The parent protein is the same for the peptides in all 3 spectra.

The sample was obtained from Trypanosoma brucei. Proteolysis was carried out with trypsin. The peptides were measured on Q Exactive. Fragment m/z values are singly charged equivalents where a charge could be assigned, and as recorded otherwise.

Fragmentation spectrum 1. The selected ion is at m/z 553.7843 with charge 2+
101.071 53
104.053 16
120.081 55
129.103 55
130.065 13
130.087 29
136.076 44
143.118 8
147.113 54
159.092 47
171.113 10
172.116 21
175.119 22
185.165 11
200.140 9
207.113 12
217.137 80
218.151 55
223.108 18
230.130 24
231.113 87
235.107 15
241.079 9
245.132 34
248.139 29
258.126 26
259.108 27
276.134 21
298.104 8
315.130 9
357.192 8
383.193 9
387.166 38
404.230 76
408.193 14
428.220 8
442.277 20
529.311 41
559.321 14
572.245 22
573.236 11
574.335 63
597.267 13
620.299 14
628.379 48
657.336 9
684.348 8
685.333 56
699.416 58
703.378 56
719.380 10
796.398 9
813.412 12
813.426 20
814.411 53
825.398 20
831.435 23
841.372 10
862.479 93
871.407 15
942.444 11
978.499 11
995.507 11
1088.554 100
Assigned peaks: 147.113 = y1, 218.151 = y2, 404.230 = y3, 574.335 = y5, 703.378 = y6, 831.435 = y7, 978.499 = y8, 276.134 = b2, 129.103 = y1-18, 130.087 = y1-17, 200.140 = y2-18, 813.426 = y7-18, 814.411 = y7-17, 258.126 = b2-18, 259.108 = b2-17, 387.166 = b3-17, 572.245 = b5-18, 573.236 = b5-17, 685.333 = b6-18, 871.407 = b7-18, 942.444 = b8-18, 101.071 = a1, 248.139 = a2, 143.118 = internal GI-28, 171.113 = internal GI, 315.130 = internal QEG, 357.192 = internal GIW, 120.081 = F immonium, 159.092 = W immonium
Peptide candidates:
- QFQEGIWAK - high

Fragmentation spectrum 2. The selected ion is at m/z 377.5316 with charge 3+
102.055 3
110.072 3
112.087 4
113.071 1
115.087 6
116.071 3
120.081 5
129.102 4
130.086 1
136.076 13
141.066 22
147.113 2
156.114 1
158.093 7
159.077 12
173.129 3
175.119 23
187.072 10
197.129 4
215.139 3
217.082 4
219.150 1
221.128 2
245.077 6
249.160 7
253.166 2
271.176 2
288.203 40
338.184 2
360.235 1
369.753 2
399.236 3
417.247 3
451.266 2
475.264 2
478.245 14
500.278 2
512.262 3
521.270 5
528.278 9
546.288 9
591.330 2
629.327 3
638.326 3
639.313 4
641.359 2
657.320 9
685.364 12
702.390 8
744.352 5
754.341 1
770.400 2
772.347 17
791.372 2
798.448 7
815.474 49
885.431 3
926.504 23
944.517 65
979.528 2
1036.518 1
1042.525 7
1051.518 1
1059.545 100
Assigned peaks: 175.119 = y1, 288.203 = y2, 417.247 = y3, 546.288 = y4, 702.390 = y5, 815.474 = y6, 944.517 = y7, 1059.545 = y8, 187.072 = b2, 158.093 = y1-17, 271.176 = y2-17, 399.236 = y3-18, 528.278 = y4-18, 685.364 = y5-17, 798.448 = y6-17, 926.504 = y7-18, 1042.525 = y8-17, 521.270 = y8-18^2, 159.077 = a2, 217.082 = internal DE-28, 245.077 = internal DE, 102.055 = E immonium, 112.087 = R-17 immonium
Peptide candidates:
- ADEIREEIR - high

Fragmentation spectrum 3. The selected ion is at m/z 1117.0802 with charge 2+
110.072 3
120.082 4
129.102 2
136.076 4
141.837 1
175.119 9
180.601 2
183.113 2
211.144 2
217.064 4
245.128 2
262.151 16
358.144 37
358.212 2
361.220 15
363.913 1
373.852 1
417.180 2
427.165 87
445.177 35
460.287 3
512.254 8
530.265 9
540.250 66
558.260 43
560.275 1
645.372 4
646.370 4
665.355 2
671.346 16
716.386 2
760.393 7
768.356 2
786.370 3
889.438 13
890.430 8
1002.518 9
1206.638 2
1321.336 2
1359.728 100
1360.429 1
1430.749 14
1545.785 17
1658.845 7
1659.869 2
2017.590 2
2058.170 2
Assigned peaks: 175.119 = y1, 262.151 = y2, 361.220 = y3, 460.287 = y4, 645.372 = y6, 760.393 = y7, 889.438 = y8, 1002.518 = y9, 1359.728 = y12, 1430.749 = y13, 1545.785 = y14, 245.128 = y2-17, 358.144 = b3-17, 445.177 = b4-17, 558.260 = b5-17, 671.346 = b6-17, 786.370 = b7-17, 358.212 = internal PFL, 120.082 = F immonium
Peptide candidates:
- QVM(+15.99)SLIDAPFLLEDNAVVSR - high

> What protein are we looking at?
Alanine aminotransferase, putative (TB927.1.3950, Q4GYI2).

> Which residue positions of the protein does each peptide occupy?
ADEIREEIR (105-113), QVMSLIDAPFLLEDNAVVSR (147-166), QFQEGIWAK (559-567).

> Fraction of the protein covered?
Coverage = 38/569 residues = 7%.